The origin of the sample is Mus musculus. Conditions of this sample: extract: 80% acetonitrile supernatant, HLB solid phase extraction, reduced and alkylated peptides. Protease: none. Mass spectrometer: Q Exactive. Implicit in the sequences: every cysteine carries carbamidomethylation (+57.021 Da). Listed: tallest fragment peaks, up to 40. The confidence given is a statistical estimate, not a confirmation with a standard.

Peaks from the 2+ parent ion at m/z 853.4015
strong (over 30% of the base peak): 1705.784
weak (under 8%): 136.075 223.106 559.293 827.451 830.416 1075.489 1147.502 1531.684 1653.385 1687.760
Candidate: SYYTVFDRDNNRVG - 60%
Explained peaks:
- 559.293: y5
- 830.416: y7 +RD
- 1147.502: b9
- 1531.684: b12 +NNR
- 1075.489: y9-NH3
- 223.106: a2
- 1705.784: precursor
- 136.075: immonium Y